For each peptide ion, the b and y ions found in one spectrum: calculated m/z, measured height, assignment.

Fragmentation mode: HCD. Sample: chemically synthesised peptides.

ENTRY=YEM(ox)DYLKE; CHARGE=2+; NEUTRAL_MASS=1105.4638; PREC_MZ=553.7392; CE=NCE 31
'148.060' '28' [y(1)];
'276.155' '86' [y(2)];
'293.113' '67' [b(2)];
'389.239' '25' [y(3)];
'407.686' '5' [y(6) 2+];
'440.149' '15' [b(3)];
'472.207' '8' [y(7) 2+];
'552.303' '15' [y(4)];
'555.176' '25' [b(4)];
'667.330' '34' [y(5)];
'718.239' '15' [b(5)];
'814.365' '100' [y(6)];
'831.323' '15' [b(6)];
'943.408' '50' [y(7)]

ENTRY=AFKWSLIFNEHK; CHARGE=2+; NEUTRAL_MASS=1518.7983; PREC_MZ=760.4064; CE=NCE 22
'147.113' '7' [y(1)];
'284.172' '19' [y(2)];
'347.208' '32' [b(3)];
'413.214' '10' [y(3)];
'527.257' '24' [y(4)];
'533.287' '47' [b(4)];
'587.306' '7' [y(9) 2+];
'620.319' '20' [b(5)];
'651.354' '100' [y(10) 2+];
'674.326' '50' [y(5)];
'687.354' '31' [b(11) 2+];
'724.888' '12' [y(11) 2+];
'733.403' '24' [b(6)];
'787.410' '38' [y(6)];
'846.487' '35' [b(7)];
'900.494' '22' [y(7)];
'987.526' '89' [y(8)];
'993.556' '10' [b(8)];
'1173.605' '97' [y(9)];
'1301.700' '7' [y(10)];
'1373.700' '7' [b(11)]

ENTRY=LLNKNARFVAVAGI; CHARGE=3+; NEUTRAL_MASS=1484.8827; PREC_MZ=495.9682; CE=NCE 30
'132.102' '69' [y(1)];
'189.123' '90' [y(2)];
'227.175' '22' [b(2)];
'260.160' '14' [y(3)];
'341.218' '8' [b(3)];
'405.751' '2' [b(7) 2+];
'469.313' '1' [b(4)];
'479.285' '6' [b(8) 2+];
'528.819' '18' [b(9) 2+];
'564.338' '100' [b(10) 2+];
'573.343' '1' [y(11) 2+];
'583.356' '2' [b(5)];
'613.872' '63' [b(11) 2+];
'649.391' '19' [b(12) 2+];
'677.901' '20' [b(13) 2+];
'810.494' '1' [b(7)];
'957.563' '3' [b(8)];
'1056.631' '2' [b(9)];
'1127.668' '10' [b(10)];
'1226.737' '2' [b(11)]

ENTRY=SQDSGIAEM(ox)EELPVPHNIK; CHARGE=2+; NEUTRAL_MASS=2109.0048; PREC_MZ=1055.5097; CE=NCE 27
'331.125' '7' [b(3)];
'374.240' '9' [y(3)];
'475.178' '6' [b(5)];
'588.262' '10' [b(6)];
'608.352' '100' [y(5)];
'659.299' '8' [b(7)];
'788.342' '6' [b(8)];
'804.473' '56' [y(7)];
'846.935' '6' [y(15) 2+];
'890.451' '12' [y(16) 2+];
'917.557' '9' [y(8)];
'947.964' '15' [y(17) 2+];
'1175.642' '9' [y(10)];
'1306.547' '13' [b(12)];
'1322.677' '8' [y(11)];
'1451.720' '14' [y(12)];
'1502.668' '16' [b(14)];
'1522.757' '28' [y(13)]

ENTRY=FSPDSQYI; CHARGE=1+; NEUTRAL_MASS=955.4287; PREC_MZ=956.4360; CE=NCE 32
'132.102' '26' [y(1)];
'235.108' '30' [b(2)];
'295.165' '49' [y(2)];
'423.224' '9' [y(3)];
'447.187' '14' [b(4)];
'534.219' '12' [b(5)];
'662.278' '28' [b(6)];
'722.336' '100' [y(6)];
'809.368' '9' [y(7)];
'825.341' '12' [b(7)]

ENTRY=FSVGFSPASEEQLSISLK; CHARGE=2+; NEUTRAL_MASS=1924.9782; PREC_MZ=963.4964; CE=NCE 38
'147.113' '37' [y(1)];
'235.108' '100' [b(2)];
'260.197' '20' [y(2)];
'347.229' '68' [y(3)];
'391.198' '31' [b(4)];
'460.313' '28' [y(4)];
'547.345' '64' [y(5)];
'651.351' '14' [y(12) 2+];
'660.429' '36' [y(6)];
'788.488' '20' [y(7)];
'917.530' '26' [y(8)];
'1046.573' '15' [y(9)];
'1133.605' '37' [y(10)];
'1204.642' '17' [y(11)];
'1301.695' '61' [y(12)];
'1388.727' '22' [y(13)]

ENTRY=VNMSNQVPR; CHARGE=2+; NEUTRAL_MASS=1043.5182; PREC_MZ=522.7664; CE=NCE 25
'175.119' '4' [y(1)];
'214.119' '91' [b(2)];
'272.172' '80' [y(2)];
'307.174' '1' [y(5) 2+];
'345.159' '14' [b(3)];
'371.240' '20' [y(3)];
'416.211' '17' [y(7) 2+];
'432.191' '4' [b(4)];
'473.232' '22' [y(8) 2+];
'499.299' '13' [y(4)];
'546.234' '3' [b(5)];
'613.342' '35' [y(5)];
'674.293' '7' [b(6)];
'700.374' '88' [y(6)];
'773.361' '10' [b(7)];
'831.414' '100' [y(7)];
'945.457' '22' [y(8)]

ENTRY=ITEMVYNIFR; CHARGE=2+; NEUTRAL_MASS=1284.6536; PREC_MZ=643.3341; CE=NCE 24
'175.119' '7' [y(1)];
'215.139' '39' [b(2)];
'322.187' '17' [y(2)];
'344.182' '20' [b(3)];
'406.227' '3' [y(6) 2+];
'435.271' '7' [y(3)];
'471.747' '3' [y(7) 2+];
'475.222' '18' [b(4)];
'536.268' '5' [y(8) 2+];
'549.314' '25' [y(4)];
'574.291' '11' [b(5)];
'586.792' '10' [y(9) 2+];
'712.378' '100' [y(5)];
'737.354' '2' [b(6)];
'811.446' '58' [y(6)];
'851.397' '2' [b(7)];
'942.487' '55' [y(7)];
'964.481' '3' [b(8)];
'1071.529' '80' [y(8)];
'1172.577' '26' [y(9)]

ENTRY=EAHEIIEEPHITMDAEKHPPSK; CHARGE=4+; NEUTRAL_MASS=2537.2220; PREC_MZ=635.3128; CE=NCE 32
'147.113' '10' [y(1)];
'201.087' '4' [b(2)];
'234.145' '7' [y(2)];
'283.158' '12' [y(5) 2+];
'331.198' '12' [y(3)];
'338.146' '20' [b(3)];
'347.206' '5' [y(6) 2+];
'428.250' '100' [y(4)];
'447.246' '17' [y(8) 2+];
'467.188' '17' [b(4)];
'497.586' '7' [y(13) 3+];
'504.759' '2' [y(9) 2+];
'529.936' '30' [y(14) 3+];
'565.309' '15' [y(5)];
'570.279' '5' [y(10) 2+];
'580.273' '18' [b(5)];
'593.280' '8' [b(10) 2+];
'620.803' '15' [y(11) 2+];
'653.660' '7' [y(17) 3+];
'677.345' '16' [y(12) 2+];
'691.354' '6' [y(18) 3+];
'693.357' '14' [b(6)];
'700.346' '3' [b(12) 2+];
'704.334' '3' [b(18) 3+];
'734.368' '3' [y(19) 3+];
'745.875' '9' [y(13) 2+];
'780.055' '5' [y(20) 3+];
'794.401' '15' [y(14) 2+];
'822.399' '11' [b(7)];
'858.922' '6' [y(15) 2+];
'893.484' '3' [y(8)];
'923.444' '10' [y(16) 2+];
'951.442' '12' [b(8)];
'979.986' '10' [y(17) 2+];
'1008.511' '3' [y(9)];
'1048.495' '3' [b(9)];
'1139.551' '3' [y(10)];
'1240.599' '5' [y(11)]

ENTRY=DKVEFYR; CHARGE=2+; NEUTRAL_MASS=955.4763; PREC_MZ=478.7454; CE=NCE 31
'175.119' '9' [y(1)];
'244.129' '21' [b(2)];
'338.182' '4' [y(2)];
'343.198' '15' [b(3)];
'421.232' '16' [y(6) 2+];
'472.240' '2' [b(4)];
'485.251' '23' [y(3)];
'614.293' '79' [y(4)];
'713.362' '100' [y(5)]

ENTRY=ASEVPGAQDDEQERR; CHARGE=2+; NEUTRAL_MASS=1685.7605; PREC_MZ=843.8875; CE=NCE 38
'159.076' '30' [b(2)];
'175.119' '60' [y(1)];
'288.119' '72' [b(3)];
'331.220' '19' [y(2)];
'387.187' '9' [b(4)];
'573.760' '11' [y(9) 2+];
'588.321' '11' [y(4)];
'602.271' '9' [y(10) 2+];
'650.797' '100' [y(11) 2+];
'700.332' '37' [y(12) 2+];
'717.364' '32' [y(5)];
'808.369' '9' [y(14) 2+];
'832.391' '23' [y(6)];
'1075.476' '5' [y(8)];
'1300.588' '25' [y(11)]

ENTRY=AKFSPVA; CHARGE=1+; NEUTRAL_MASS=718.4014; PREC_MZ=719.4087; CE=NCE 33
'189.123' '10' [y(2)];
'200.139' '23' [b(2)];
'286.176' '100' [y(3)];
'347.208' '20' [b(3)];
'373.208' '46' [y(4)];
'434.240' '64' [b(4)];
'520.277' '6' [y(5)];
'531.293' '7' [b(5)];
'630.361' '14' [b(6)];
'648.372' '10' [y(6)]

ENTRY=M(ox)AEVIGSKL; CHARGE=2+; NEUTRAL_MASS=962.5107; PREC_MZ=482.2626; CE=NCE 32
'132.102' '13' [y(1)];
'219.080' '88' [b(2)];
'259.171' '1' [y(5) 2+];
'260.197' '44' [y(2)];
'347.229' '21' [y(3)];
'348.122' '84' [b(3)];
'404.250' '100' [y(4)];
'416.715' '1' [b(8) 2+];
'447.191' '31' [b(4)];
'517.334' '80' [y(5)];
'560.275' '3' [b(5)];
'616.403' '50' [y(6)];
'617.296' '2' [b(6)];
'704.328' '2' [b(7)];
'745.445' '49' [y(7)];
'816.483' '26' [y(8)]